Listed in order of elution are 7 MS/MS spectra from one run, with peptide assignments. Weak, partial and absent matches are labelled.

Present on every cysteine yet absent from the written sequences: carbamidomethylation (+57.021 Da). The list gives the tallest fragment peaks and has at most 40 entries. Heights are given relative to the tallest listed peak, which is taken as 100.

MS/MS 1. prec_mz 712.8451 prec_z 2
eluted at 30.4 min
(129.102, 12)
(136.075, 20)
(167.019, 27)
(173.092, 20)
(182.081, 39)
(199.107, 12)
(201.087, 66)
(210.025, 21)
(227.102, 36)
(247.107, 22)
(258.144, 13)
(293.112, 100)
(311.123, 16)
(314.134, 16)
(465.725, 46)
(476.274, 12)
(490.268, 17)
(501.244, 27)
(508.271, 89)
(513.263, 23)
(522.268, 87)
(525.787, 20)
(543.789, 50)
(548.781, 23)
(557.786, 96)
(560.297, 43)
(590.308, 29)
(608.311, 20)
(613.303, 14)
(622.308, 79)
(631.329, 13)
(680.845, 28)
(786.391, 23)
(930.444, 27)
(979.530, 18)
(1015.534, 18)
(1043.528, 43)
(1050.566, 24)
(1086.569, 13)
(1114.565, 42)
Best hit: RKM[Oxidation]GAPESGLAEY
Certainty: 99%
Elemental formula: C60H97N17O21S; From protein: Ferritin heavy chain (FTH1, P02794); Residues: 157-169; Organism: Homo sapiens
Fragment matches: 293.11 [y2-H2O] | 557.79 [b11++] | 522.27 [b10++] | 622.31 [b12++] | 201.09 [int(AE)] | 465.73 [b9++] | 1043.53 [b10] | 560.30 [b5] | 1114.57 [b11] | 182.08 [y1] | 227.10 [int(PE)] | 680.85 [parent-CH4SO++] | 930.44 [b9] | 1050.57 [b11-CH4SO] | 513.26 [b10-H2O++] | 548.78 [b11-H2O++] | 786.39 [b7] | 136.08 [imm(Y)] | 173.09 [int(AE-CO)] | 1015.53 [a10] | 979.53 [b10-CH4SO] | 311.12 [y2] | 314.13 [int(PES)] | 613.30 [b12-H2O++] | 1086.57 [a11] | 258.14 [int(SGL)] | 199.11 [int(PE-CO)]

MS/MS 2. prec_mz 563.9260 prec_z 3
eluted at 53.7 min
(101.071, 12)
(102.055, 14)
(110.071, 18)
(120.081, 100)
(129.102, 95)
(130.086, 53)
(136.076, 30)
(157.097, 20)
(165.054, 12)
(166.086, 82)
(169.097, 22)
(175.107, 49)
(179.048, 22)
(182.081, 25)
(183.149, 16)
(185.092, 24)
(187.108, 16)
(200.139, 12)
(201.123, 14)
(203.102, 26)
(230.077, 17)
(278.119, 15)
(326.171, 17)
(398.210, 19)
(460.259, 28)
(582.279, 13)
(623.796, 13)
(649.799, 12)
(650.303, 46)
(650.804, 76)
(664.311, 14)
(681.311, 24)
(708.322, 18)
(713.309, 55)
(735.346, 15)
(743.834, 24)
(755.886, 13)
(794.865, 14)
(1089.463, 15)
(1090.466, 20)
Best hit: KFCEVAKENGM[Oxidation]DVF
Certainty: 90%
Elemental formula: C73H112N18O24S2; From protein: Pyruvate carboxylase, mitochondrial (PC, P11498); Residues: 661-674; Organism: Homo sapiens
Fragment matches: 120.08 [imm(F)] | 166.09 [y1] | 713.31 [b12++] | 735.35 [b6] | 664.31 [b5] | 102.06 [imm(E)] | 582.28 [b10++]

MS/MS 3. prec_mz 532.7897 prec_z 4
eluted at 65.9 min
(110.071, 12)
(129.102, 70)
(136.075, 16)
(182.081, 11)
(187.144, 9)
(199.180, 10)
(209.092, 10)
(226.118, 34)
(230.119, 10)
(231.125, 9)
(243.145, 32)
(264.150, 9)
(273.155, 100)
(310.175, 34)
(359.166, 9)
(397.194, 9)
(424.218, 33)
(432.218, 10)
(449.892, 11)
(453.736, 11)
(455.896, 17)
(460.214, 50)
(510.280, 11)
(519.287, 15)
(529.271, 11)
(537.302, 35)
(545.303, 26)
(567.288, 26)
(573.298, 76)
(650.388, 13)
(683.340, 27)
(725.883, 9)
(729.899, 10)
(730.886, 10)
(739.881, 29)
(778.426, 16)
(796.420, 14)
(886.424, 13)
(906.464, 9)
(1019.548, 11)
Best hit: SDRTIPTDKHVDLLINKY
Certainty: 99%
Elemental formula: C94H154N26O30; From protein: Sterol carrier protein 2 (SCP2, P22307); Residues: 134-151; Organism: Homo sapiens
Fragment matches: 573.30 [b5] | 460.21 [b4] | 537.30 [y4] | 310.18 [y2] | 424.22 [y3] | 243.15 [int(NK)] | 739.88 [b13++] | 683.34 [b12++] | 545.30 [a5] | 567.29 [b10-H2O++] | 455.90 [b12+++] | 778.43 [y13++] | 136.08 [imm(Y)] | 519.29 [y13+++] | 796.42 [b14++] | 650.39 [y5] | 886.42 [b8] | 110.07 [imm(H)] | 182.08 [y1] | 729.90 [y12++] | 432.22 [a4] | 359.17 [b3]

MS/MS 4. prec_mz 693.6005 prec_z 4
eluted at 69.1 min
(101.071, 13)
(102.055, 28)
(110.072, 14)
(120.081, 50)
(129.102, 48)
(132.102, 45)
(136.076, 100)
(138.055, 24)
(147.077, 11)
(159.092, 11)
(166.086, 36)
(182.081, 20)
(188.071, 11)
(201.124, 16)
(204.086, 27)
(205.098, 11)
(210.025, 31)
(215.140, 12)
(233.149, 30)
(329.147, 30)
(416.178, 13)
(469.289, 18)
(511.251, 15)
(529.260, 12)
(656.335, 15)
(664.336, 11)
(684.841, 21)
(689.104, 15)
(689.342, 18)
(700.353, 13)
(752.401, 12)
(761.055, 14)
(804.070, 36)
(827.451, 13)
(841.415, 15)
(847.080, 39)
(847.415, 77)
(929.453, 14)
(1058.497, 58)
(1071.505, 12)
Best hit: RLAAEDATNEKQALQGEREGLEETL
Certainty: 90%
Elemental formula: C114H191N35O45; From protein: Neurofilament light polypeptide (NEFL, P07196); Residues: 147-171; Organism: Homo sapiens
Fragment matches: 847.42 [b23+++ 13C] | 1058.50 [y9-NH3] | 132.10 [y1] | 847.08 [b23+++] | 804.07 [b22+++] | 233.15 [y2] | 102.06 [imm(E)] | 689.34 [parent-NH3++++] | 656.34 [b6] | 929.45 [y8-NH3] | 761.06 [b21+++] | 416.18 [int(ATNE)] | 101.07 [imm(Q)] | 215.14 [y2-H2O] | 529.26 [y9-H2O++] | 1071.51 [b10] | 664.34 [b12++]

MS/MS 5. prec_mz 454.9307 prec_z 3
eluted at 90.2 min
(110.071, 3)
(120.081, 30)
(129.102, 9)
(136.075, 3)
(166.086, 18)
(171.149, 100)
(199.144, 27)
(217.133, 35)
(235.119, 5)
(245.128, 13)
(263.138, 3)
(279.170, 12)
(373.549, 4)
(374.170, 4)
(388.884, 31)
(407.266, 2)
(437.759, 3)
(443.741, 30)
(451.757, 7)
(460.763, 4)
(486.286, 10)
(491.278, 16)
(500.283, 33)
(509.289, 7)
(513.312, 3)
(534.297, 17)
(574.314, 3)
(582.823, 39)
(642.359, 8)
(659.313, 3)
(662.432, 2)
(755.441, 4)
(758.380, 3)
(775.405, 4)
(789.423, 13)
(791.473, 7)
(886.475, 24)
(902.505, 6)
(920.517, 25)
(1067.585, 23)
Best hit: VVPFEERVKIF
Certainty: 99%
Elemental formula: C66H103N15O16; From protein: Ubiquitin-protein ligase E3C (UBE3C, Q15386); Residues: 692-702; Organism: Homo sapiens
Fragment matches: 171.15 [a2] | 582.82 [y9++] | 217.13 [int(PF-CO)] | 388.88 [y9+++] | 120.08 [imm(F)] | 199.14 [b2] | 920.52 [y7] | 1067.59 [y8] | 166.09 [y1] | 534.30 [y8++] | 245.13 [int(PF)] | 279.17 [y2] | 791.47 [y6] | 451.76 [y7-H2O++] | 902.51 [y7-H2O] | 460.76 [y7++] | 374.17 [int(PFE)] | 758.38 [int(PFEERV)] | 659.31 [int(PFEER)] | 574.31 [y9-NH3++] | 513.31 [int(ERVK)] | 407.27 [y3] | 662.43 [y5]

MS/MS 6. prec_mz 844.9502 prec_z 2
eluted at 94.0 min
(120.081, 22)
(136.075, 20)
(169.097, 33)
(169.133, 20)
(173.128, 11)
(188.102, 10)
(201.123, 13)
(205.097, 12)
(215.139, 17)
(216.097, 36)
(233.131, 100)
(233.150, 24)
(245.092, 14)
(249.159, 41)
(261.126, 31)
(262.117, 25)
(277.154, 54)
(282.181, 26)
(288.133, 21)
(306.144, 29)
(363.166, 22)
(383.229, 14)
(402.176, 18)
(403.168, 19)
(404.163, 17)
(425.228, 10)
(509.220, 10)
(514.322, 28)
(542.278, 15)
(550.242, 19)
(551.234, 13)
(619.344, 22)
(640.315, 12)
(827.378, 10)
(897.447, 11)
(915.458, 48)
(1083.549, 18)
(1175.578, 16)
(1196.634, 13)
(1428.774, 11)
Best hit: M[Oxidation]IPCEKVSTLPAITL
Certainty: 60%
Fragment matches: 233.13 [a2] | 261.13 [b2] | 514.32 [y5] | 282.18 [int(LPA)] | 233.15 [y2] | 215.14 [y2-H2O] | 1175.58 [b10] | 383.23 [int(TLPA)] | 897.45 [b8-CH4SO] | 1428.77 [y13]

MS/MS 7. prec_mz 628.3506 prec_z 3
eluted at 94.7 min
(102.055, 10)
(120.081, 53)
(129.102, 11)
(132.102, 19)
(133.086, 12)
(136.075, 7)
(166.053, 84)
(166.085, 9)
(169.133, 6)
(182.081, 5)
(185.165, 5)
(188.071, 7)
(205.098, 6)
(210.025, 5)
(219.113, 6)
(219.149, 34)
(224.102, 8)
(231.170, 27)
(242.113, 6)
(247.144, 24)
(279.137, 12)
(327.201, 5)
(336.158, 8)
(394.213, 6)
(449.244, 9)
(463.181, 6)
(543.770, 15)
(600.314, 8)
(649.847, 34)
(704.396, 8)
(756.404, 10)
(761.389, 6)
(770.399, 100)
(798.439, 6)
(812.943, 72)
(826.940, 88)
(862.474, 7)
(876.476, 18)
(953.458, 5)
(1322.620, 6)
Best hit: IRDIMERGDLVPSGIVL
Certainty: 90%
Elemental formula: C82H143N23O25S; From protein: Adenylate kinase isoenzyme 5 (AK5, Q9Y6K8); Residues: 425-441; Organism: Homo sapiens
Fragment matches: 770.40 [b14++] | 826.94 [b15++] | 649.85 [b11++] | 231.17 [y2] | 132.10 [y1] | 876.48 [b16++] | 543.77 [b9++] | 102.06 [imm(E)] | 600.31 [b10++] | 224.10 [int(PSG-H2O)] | 242.11 [int(PSG)] | 761.39 [b14-H2O++]

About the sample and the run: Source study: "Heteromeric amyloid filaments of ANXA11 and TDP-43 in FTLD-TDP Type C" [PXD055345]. Species of origin: Homo sapiens. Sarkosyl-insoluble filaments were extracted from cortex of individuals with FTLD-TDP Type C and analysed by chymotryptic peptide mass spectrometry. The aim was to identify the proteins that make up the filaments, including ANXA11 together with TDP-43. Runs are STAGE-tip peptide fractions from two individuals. The protease here was chymotrypsin. How were the spectra acquired? On Q Exactive Plus, using HCD.